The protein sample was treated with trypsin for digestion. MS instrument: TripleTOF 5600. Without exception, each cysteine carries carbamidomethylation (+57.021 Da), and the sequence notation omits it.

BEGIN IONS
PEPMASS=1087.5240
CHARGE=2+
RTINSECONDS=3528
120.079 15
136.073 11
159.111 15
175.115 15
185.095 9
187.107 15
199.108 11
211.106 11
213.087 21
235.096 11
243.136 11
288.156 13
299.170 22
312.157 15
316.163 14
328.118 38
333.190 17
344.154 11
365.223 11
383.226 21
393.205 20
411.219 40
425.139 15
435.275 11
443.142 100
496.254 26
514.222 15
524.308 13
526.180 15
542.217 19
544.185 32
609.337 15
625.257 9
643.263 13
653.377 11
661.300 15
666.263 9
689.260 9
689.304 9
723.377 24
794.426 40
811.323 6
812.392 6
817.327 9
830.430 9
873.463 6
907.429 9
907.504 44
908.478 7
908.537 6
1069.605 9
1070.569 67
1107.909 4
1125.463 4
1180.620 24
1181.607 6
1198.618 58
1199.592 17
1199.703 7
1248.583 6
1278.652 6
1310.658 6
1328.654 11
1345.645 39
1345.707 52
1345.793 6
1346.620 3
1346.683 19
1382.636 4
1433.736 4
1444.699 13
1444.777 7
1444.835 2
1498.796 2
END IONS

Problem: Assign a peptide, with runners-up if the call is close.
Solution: SVTPDDDVFQYLANIYASR
Estimated probability: 99%
Runners-up: none

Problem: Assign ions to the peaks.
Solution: 120.08 Imm-F; 136.07 Imm-Y; 159.11 a2; 187.11 b2; 288.16 b3; 316.16 y3-NH3; 328.12 internal PDD; 333.19 y3; 443.14 internal PDDD; 496.25 y4; 609.34 y5; 723.38 y6; 794.43 y7; 907.50 y8; 1070.57 y9; 1180.62 y10-H2O; 1181.61 y10-NH3; 1198.62 y10; 1328.65 y11-NH3; 1345.71 y11; 1444.78 y12

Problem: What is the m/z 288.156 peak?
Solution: The ion at m/z 288.156 is b3, corresponding to the first 3 residues (SVT), charge 1+.

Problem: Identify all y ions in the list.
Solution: y3, y4, y5, y6, y7, y8, y9, y10, y11 and y12.

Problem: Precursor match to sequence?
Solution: Calculated m/z: 1087.5237; error: +0.3 ppm.

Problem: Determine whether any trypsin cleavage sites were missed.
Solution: None present.